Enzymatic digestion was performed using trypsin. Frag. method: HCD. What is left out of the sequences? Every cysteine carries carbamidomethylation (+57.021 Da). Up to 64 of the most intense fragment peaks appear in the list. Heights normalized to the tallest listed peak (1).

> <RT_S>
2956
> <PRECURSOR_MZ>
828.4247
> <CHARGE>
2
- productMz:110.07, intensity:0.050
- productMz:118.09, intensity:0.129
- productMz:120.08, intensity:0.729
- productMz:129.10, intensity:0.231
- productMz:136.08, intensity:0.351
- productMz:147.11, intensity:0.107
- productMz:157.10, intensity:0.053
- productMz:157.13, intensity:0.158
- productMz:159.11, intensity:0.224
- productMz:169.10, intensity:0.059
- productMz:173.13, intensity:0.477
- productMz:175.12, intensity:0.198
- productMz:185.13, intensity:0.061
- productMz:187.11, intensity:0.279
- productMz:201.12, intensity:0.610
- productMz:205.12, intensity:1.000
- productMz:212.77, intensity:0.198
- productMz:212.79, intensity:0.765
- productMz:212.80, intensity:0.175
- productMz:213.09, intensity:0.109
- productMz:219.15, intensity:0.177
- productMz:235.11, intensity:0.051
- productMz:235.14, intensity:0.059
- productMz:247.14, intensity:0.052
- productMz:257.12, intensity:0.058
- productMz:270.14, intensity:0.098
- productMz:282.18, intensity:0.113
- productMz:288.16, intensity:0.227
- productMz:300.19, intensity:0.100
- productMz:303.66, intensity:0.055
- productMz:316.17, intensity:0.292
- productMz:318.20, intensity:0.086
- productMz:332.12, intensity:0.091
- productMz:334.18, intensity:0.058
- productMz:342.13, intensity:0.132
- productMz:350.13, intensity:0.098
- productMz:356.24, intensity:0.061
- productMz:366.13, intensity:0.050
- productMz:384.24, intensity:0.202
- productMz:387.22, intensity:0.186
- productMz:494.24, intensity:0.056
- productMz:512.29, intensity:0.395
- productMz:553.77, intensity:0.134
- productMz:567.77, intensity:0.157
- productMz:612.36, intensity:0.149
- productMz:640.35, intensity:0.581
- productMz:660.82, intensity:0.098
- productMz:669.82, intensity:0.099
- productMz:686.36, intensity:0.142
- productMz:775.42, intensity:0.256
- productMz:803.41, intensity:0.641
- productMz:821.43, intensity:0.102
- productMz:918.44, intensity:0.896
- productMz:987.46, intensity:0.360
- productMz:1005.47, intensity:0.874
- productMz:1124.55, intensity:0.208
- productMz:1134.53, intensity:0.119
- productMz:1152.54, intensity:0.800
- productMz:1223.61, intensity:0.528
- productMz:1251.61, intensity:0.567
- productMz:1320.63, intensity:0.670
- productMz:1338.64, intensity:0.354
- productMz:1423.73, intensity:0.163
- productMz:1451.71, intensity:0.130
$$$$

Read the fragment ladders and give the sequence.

Precursor (2+) at m/z 828.4247: neutral mass 1654.835 Da.

The y series goes from the C-terminus, and its starting value is water plus a proton (19.018):
y1 118.09: +99.07 = V
y2 205.12: +87.03 = S
y3 318.20: +113.08 = L/I
Mass difference, last y ion to MH+: 1337.64 = residues left unassigned

b ions read from the N-terminal end; the starting point is a proton (1.007):
b? 384.24: +383.23 = residues left unassigned
b? 512.29: +128.05 = Q
b? 640.35: +128.06 = Q
b? 803.41: +163.06 = Y
b? 918.44: +115.03 = a gap consistent with D
b? 1005.47: +87.03 = S
b? 1152.54: +147.07 = F
b? 1251.61: +99.07 = V
b? 1338.64: +87.03 = S
b? 1451.71: +113.07 = L/I
Taking water and the last b ion from MH+ leaves 186.12 = residues left unassigned

What the steps support is <383.23>QQY<115.03>SFVSLSV; they leave the rest open. L is written for L/I.

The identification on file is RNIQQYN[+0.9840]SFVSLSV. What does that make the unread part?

383.23 = RNI (calculated 383.228)
115.03 = N[+0.9840] (calculated 115.027)
The whole peptide comes to 1654.831 Da, against 1654.835 measured.

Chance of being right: 0.99
Explained peaks: y2 = 205.12, b7 = 918.44, b8 = 1005.47, b9 = 1152.54, imm F = 120.08, b11-H2O = 1320.63, b6 = 803.41, internal SL = 201.12, b5 = 640.35, b10 = 1251.61, a10 = 1223.61, internal SL-CO = 173.13, b4 = 512.29, b8-H2O = 987.46, b11 = 1338.64, imm Y = 136.08, internal SFV-H2O = 316.17, y2-H2O = 187.11, a6 = 775.42, internal SLS = 288.16, a9 = 1124.55, b3 = 384.24, y4-H2O = 387.22, internal FV-CO = 219.15, a12 = 1423.73, b9-H2O++ = 567.77, a5 = 612.36, b12 = 1451.71, y1 = 118.09, b9-H2O = 1134.53, y3-H2O = 300.19, b11++ = 669.82, internal N[+0.9840]SF = 350.13, internal SLS-H2O = 270.14, b11-H2O++ = 660.82, internal N[+0.9840]SF-H2O = 332.12, y3 = 318.20, a3 = 356.24, internal SFV = 334.18, internal QQ = 257.12, b8-H2O++ = 494.24, internal FV = 247.14, internal SF = 235.11, internal YN[+0.9840]S = 366.13